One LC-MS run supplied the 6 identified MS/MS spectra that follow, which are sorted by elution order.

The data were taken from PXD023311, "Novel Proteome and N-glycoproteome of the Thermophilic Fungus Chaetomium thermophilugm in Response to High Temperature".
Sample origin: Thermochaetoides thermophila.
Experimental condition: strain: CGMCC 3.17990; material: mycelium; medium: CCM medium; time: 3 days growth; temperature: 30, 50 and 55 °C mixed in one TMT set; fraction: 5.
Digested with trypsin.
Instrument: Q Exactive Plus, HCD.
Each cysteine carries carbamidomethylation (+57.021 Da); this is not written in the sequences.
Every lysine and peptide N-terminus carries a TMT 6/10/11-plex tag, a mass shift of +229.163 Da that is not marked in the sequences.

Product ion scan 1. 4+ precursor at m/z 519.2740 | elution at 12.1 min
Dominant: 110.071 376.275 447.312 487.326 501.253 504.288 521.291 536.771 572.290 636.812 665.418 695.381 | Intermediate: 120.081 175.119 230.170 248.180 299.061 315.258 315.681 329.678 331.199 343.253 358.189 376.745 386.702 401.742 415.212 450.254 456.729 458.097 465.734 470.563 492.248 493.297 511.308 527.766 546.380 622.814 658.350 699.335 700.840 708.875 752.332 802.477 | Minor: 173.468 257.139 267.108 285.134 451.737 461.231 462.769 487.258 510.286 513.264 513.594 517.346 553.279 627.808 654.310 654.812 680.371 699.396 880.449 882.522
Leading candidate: YGAHGGGTAAAEHFAAK
Match probability: 0.99
Not ruled out: none in contention
Labelled peaks:
376.275  y1
447.312  y2
665.418  y4
802.477  y5
401.742  y5(2+)
708.875  y13(2+)
450.254  b2
521.291  b3
658.350  b4
329.678  b4(2+)
358.189  b5(2+)
386.702  b6(2+)
415.212  b7(2+)
465.734  b8(2+)
501.253  b9(2+)
536.771  b10(2+)
572.290  b11(2+)
636.812  b12(2+)
470.563  b13(3+)
456.729  b8-H2O(2+)
492.248  b9-H2O(2+)
527.766  b10-H2O(2+)
627.808  b12-H2O(2+)
493.297  a3
257.139  HF-CO internal
267.108  EH internal
285.134  HF internal
110.071  Imm-H
120.081  Imm-F
230.170  intact tag

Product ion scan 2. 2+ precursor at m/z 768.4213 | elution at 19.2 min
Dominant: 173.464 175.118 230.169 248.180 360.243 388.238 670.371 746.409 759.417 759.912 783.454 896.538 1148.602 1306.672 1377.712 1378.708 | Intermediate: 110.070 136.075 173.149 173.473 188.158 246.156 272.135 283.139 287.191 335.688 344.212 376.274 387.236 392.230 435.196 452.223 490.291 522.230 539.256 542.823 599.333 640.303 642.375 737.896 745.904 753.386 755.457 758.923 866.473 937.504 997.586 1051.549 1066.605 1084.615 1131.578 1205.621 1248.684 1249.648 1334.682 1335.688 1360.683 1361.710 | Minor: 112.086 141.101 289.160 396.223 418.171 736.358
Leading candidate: GTPNAILTSYNR
Match probability: 0.99
Not ruled out: none in contention
Labelled peaks:
175.118  y1
289.160  y2
452.223  y3
539.256  y4
640.303  y5
753.386  y6
866.473  y7
937.504  y8
1051.549  y9
1148.602  y10
1249.648  y11
287.191  b1
388.238  b2
599.333  b4
670.371  b5
783.454  b6
896.538  b7
997.586  b8
1084.615  b9
1361.710  b11
272.135  y2-NH3
435.196  y3-NH3
522.230  y4-NH3
736.358  y6-NH3
1131.578  y10-NH3
1066.605  b9-H2O
360.243  a2
642.375  a5
755.457  a6
759.417  precursor-H2O(2+)
759.912  precursor-NH3(2+)
283.139  PNA internal
396.223  PNAI internal
112.086  Imm-R-NH3
136.075  Imm-Y
230.169  intact tag

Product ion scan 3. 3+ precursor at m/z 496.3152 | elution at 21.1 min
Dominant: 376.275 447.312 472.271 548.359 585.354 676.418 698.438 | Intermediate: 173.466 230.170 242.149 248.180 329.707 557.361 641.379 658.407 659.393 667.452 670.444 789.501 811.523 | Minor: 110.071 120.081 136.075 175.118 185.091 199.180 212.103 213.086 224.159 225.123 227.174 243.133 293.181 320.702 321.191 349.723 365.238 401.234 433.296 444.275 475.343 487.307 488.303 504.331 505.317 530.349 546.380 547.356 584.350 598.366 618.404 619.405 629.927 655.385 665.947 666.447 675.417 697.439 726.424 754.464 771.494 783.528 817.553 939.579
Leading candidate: GNALLIQTAK
Match probability: 0.99
Not ruled out: none in contention
Labelled peaks:
376.275  y1
447.312  y2
224.159  y2(2+)
548.359  y3
676.418  y4
789.501  y5
401.234  b2
472.271  b3
585.354  b4
698.438  b5
811.523  b6
939.579  b7
530.349  y3-H2O
658.407  y4-H2O
659.393  y4-NH3
329.707  y4-H2O(2+)
771.494  y5-H2O
444.275  a3
557.361  a4
670.444  a5
783.528  a6
199.180  LL-CO internal
227.174  LL internal
242.149  IQ internal
230.170  intact tag

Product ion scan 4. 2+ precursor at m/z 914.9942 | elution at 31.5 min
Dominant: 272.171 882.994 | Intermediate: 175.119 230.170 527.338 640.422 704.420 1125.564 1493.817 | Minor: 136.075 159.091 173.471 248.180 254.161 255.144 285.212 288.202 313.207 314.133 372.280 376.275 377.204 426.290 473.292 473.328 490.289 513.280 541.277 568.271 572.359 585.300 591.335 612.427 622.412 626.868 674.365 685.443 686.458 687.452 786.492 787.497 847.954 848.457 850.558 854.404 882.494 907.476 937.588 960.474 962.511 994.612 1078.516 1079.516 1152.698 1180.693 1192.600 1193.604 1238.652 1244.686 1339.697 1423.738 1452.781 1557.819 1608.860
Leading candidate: M[+15.9949]LTLPLSGWPTDPR
Match probability: 0.99
Not ruled out: none in contention
Labelled peaks:
175.119  y1
272.171  y2
585.300  y5
1125.564  y10
1238.652  y11
1339.697  y12
1452.781  y13
377.204  b1
490.289  b2
591.335  b3
704.420  b4
1244.686  b9
1557.819  b12
254.161  y2-H2O
255.144  y2-NH3
568.271  y5-NH3
426.290  b2-CH4SO
527.338  b3-CH4SO
640.422  b4-CH4SO
850.558  b6-CH4SO
937.588  b7-CH4SO
994.612  b8-CH4SO
1180.693  b9-CH4SO
1493.817  b12-CH4SO
882.994  precursor-CH4SO(2+)
314.133  PTD internal
541.277  PLSGW internal
159.091  Imm-W
230.170  intact tag

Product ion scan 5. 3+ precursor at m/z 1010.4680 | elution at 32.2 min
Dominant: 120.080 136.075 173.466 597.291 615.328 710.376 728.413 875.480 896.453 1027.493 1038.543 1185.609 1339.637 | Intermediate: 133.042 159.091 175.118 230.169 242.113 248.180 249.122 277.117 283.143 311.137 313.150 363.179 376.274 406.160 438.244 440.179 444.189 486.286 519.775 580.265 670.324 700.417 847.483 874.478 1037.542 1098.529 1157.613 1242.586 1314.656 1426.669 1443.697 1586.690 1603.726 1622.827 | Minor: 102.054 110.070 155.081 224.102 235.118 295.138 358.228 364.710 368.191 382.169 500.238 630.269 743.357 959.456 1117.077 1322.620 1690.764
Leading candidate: QQELFYFEECSPGSAMWLPHGMR
Match probability: 0.99
Not ruled out: none in contention
Labelled peaks:
175.118  y1
363.179  y3
500.238  y4
597.291  y5
710.376  y6
896.453  y7
1027.493  y8
1098.529  y9
1242.586  y11
1339.637  y12
670.324  y12(2+)
1426.669  y13
1586.690  y14
358.228  b1
486.286  b2
615.328  b3
728.413  b4
875.480  b5
1038.543  b6
1185.609  b7
1314.656  b8
1443.697  b9
1603.726  b10
1690.764  b11
242.113  y4-NH3(2+)
580.265  y5-NH3
1322.620  y12-NH3
700.417  a4
847.483  a5
1157.613  a7
155.081  PG internal
235.118  PH internal
249.122  FE-CO internal
277.117  FE internal
283.143  FY-CO internal
311.137  FY internal
313.150  PGSA internal
406.160  FEE internal
440.179  YFE internal
444.189  PGSAM internal
630.269  PGSAMW internal
102.054  Imm-E
110.070  Imm-H
120.080  Imm-F
133.042  Imm-C(cam)
136.075  Imm-Y
159.091  Imm-W
230.169  intact tag

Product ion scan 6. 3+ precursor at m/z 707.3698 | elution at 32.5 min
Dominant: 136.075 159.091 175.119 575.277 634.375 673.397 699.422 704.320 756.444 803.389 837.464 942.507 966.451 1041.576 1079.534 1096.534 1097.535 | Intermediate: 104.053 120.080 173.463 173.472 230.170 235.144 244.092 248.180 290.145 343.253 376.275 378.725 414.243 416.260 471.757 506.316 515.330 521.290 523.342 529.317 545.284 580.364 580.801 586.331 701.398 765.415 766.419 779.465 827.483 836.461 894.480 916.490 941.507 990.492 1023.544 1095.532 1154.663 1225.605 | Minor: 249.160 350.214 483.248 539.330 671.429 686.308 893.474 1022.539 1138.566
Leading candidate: ALDGLGADVIYVEGVEDR
Match probability: 0.99
Not ruled out: none in contention
Labelled peaks:
175.119  y1
290.145  y2
575.277  y5
704.320  y6
803.389  y7
966.451  y8
1079.534  y9
529.317  b3
699.422  b5
756.444  b6
827.483  b7
942.507  b8
1041.576  b9
1154.663  b10
686.308  y6-H2O
580.801  y10-H2O(2+)
671.429  a5
244.092  GAD internal
136.075  Imm-Y
230.170  intact tag